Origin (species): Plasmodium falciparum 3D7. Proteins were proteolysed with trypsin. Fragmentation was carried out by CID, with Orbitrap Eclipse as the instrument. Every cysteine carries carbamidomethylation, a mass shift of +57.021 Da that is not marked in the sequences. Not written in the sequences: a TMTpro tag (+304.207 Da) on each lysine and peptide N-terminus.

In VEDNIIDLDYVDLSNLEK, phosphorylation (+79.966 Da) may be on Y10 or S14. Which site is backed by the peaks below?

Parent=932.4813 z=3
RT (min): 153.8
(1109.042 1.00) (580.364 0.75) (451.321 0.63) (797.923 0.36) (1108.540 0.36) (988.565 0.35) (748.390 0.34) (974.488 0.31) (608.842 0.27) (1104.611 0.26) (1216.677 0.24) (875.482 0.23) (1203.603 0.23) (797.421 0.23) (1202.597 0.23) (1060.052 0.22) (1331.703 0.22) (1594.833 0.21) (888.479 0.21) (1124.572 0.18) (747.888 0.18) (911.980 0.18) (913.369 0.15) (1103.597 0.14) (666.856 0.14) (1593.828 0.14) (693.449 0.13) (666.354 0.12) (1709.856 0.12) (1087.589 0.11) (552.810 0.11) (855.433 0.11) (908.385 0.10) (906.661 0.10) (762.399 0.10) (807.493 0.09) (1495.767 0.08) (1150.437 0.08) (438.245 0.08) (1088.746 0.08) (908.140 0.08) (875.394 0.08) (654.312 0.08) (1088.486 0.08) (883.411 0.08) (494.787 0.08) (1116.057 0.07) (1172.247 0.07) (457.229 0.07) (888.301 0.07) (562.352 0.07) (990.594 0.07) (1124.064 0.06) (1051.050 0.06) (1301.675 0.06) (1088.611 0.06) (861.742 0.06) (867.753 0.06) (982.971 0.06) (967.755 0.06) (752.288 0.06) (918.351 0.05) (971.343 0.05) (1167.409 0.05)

The evidence from y(5)+ at 974.488, y(7)+ at 1202.597 and b(11)+ at 1593.828 fits S14 and not Y10. The modification lies on S14, hence VEDNIIDLDYVDLS(+79.97)NLEK.

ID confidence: confident, 99%
Peak labels: y(2)+ = 580.36, y(1)+ = 451.32, b(6)+ = 988.57, y(5)+ = 974.49, b(8)+ = 1216.68, b(5)+ = 875.48, y(7)+ 13C = 1203.60, y(7)+ = 1202.60, b(9)+ = 1331.70, b(11)+ 13C = 1594.83, b(7)+ = 1103.60, b(11)+ = 1593.83, y(3)+ = 693.45, y(7)-H3PO4++ = 552.81, b(4)+ = 762.40, y(4)+ = 807.49, internal IDLD = 457.23, y(2)-H2O+ = 562.35, y(8)+ = 1301.68